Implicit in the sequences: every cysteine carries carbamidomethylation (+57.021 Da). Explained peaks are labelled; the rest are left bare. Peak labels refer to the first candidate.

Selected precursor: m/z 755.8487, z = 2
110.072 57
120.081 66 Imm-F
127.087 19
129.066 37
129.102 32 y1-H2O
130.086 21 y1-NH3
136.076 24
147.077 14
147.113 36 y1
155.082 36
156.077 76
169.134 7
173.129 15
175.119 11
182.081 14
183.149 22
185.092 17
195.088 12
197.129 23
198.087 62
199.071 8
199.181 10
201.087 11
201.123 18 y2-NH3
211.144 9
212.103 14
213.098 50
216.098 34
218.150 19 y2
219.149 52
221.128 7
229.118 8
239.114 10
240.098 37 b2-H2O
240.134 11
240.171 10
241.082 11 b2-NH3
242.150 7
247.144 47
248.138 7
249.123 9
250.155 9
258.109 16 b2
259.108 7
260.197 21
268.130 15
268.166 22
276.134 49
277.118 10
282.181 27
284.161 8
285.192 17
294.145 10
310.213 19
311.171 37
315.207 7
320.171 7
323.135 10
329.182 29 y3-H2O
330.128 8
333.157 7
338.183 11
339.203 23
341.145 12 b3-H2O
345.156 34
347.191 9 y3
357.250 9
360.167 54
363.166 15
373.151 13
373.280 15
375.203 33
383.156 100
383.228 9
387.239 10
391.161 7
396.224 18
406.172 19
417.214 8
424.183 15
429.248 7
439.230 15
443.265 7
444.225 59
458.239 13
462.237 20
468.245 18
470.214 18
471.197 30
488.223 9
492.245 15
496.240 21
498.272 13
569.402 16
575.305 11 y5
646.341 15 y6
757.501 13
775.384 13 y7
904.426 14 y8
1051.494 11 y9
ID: EQTTFEEALDEAK
Estimated confidence: firm, 99%
Error: -0.4 ppm

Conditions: Organism: Staphylococcus aureus. Sample details: strain: SA191REV (sequence type 239); material: cells; medium: LB. The protein sample was treated with trypsin for digestion. Instrument used: Q Exactive HF.